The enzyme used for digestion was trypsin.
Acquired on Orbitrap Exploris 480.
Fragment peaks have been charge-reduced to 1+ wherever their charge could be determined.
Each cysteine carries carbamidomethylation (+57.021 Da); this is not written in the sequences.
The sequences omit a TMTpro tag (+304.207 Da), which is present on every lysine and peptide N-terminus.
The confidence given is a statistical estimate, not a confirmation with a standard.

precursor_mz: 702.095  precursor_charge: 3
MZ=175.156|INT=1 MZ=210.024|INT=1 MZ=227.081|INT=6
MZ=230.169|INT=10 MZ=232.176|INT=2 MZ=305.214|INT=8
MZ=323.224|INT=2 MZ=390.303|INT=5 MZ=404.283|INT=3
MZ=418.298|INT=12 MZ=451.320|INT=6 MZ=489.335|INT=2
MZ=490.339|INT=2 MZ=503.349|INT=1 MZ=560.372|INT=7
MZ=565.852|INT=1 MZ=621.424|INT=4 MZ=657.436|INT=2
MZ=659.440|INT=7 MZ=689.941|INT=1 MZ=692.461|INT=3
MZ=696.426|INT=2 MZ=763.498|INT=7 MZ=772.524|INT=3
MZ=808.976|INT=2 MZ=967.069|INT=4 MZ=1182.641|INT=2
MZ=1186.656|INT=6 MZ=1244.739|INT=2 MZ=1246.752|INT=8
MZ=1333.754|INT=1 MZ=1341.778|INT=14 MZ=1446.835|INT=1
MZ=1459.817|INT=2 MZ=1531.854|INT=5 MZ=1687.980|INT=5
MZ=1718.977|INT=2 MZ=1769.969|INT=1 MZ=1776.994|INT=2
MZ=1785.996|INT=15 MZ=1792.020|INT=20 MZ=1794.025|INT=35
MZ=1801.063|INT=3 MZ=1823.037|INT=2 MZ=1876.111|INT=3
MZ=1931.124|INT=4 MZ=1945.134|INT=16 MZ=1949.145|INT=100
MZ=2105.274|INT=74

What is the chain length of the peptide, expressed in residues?
It contains 15 residues.

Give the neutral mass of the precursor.
Computed: 2103.263 Da. Method: (m/z − 1.00728) × 3.

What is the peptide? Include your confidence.
IAAVISNRPDAAGLK
Probability: 0.99
Other candidates: none found

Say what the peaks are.
305.214 [tag ion], 390.303 [a1], 418.298 [b1], 451.320 [y1], 489.335 [b2], 560.372 [b3], 621.424 [y3], 659.440 [b4], 692.461 [y4], 696.426 [parent-NH3+++], 763.498 [y5], 772.524 [b5], 1341.778 [b10]

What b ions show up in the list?
b1, b2, b3, b4, b5 and b10.